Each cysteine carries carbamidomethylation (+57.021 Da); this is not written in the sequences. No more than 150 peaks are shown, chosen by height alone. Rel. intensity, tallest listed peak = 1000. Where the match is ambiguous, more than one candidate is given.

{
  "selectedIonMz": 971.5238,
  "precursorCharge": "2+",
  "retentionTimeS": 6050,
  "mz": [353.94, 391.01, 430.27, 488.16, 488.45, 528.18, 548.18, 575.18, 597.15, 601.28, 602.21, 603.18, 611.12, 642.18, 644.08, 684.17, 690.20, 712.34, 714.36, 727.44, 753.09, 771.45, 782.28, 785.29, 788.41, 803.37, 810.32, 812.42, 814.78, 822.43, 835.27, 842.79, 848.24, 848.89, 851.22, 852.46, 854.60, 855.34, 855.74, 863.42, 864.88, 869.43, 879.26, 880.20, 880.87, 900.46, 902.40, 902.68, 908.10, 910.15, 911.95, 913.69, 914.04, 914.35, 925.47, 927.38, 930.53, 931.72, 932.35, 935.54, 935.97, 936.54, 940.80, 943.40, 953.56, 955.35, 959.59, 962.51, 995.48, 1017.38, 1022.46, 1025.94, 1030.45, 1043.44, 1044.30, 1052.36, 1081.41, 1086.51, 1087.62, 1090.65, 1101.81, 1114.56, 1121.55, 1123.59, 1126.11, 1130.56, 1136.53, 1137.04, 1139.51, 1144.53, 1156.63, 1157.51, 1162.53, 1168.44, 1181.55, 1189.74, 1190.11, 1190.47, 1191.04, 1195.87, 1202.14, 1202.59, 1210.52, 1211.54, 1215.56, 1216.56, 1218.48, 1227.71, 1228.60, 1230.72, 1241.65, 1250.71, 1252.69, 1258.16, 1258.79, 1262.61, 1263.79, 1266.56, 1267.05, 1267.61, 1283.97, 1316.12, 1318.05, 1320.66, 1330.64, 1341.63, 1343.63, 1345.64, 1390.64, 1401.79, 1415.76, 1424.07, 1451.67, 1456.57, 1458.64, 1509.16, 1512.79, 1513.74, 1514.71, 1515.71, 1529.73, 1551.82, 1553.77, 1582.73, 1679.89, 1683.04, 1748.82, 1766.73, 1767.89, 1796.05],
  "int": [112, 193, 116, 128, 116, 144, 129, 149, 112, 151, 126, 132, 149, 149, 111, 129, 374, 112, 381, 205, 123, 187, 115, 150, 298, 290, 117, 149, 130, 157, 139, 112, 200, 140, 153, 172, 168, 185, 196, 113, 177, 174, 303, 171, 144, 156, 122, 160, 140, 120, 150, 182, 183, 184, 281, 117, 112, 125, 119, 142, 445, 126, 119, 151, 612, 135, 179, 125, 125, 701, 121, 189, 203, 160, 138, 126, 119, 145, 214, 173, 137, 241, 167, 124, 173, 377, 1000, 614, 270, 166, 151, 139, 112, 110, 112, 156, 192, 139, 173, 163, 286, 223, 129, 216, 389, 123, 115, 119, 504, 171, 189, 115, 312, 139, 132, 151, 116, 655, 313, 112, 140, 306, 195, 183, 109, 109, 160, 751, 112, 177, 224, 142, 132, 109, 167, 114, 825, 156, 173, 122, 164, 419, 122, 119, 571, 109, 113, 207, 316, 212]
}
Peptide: AEIVALSQIDVLDDAELK (confidence 99%)
Mods: none
Error: +1.2 ppm
Bond coverage: 11 of 17
Neutral mass: 1941.033 Da
Residues the ladder does not order: E2-V4, S7-Q8, D14-A15, E16-K18
Annotated peaks:
* 575.18 = y5
* 690.20 = y6
* 803.37 = y7
* 812.42 = b8
* 902.40 = y8
* 925.47 = b9
* 935.97 = y17^2
* 962.51 = precursor-H2O^2
* 1017.38 = y9
* 1022.46 = b10-H2O
* 1121.55 = b11-H2O
* 1130.56 = y10
* 1139.51 = b11
* 1252.69 = b12
* 1345.64 = y12
* 1458.64 = y13
* 1529.73 = y14
* 1553.77 = b15

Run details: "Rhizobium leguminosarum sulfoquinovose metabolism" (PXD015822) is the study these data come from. Sample organism: Rhizobium cf. leguminosarum. Sample details: material: whole cell lysate; treatment: sulfoquinovose. The digesting enzyme was trypsin. Fragment spectra were generated by CID and measured on LTQ Orbitrap Elite. MS2 resolution: low (0.5 m/z tolerance).